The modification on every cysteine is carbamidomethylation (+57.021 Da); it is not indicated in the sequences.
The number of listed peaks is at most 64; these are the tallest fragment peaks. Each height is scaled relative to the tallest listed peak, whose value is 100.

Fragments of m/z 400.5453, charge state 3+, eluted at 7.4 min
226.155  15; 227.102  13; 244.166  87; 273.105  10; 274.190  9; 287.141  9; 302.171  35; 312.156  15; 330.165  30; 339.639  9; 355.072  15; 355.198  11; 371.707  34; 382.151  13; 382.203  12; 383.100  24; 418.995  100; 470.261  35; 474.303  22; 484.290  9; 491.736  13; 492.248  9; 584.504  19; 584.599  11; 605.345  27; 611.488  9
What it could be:
#1 AKEEHMK(lac)VR 0.90
PTMs: lactylation on K7
Precursor mass error: +1.0 ppm
Explained intensity: 20%
Backbone bonds with an ion: 4 of 8
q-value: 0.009
Protein: Nuclear speckle splicing regulatory protein 1 (NSRP1, Q9H0G5)
Position in protein: 416-424
Neutral mass: 1198.614 Da
Residues whose order the peaks leave open: A1-E4, V8-R9
Marked peaks:
371.707,y5++
605.345,y4
474.303,y3
312.156,b3-NH3
491.736,y7-H2O++
274.190,y2

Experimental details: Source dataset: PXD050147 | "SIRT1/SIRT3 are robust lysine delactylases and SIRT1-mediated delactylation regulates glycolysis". Organism of origin: Homo sapiens. Sample details: strain: HepG2; material: cells; health: hepatoblastoma; genotype: SIRT1 knockout; extract: lysine lactylation peptide enrichment (pan anti-Kla). Protease used: trypsin. Instrument: Q Exactive HF (fragmentation by HCD).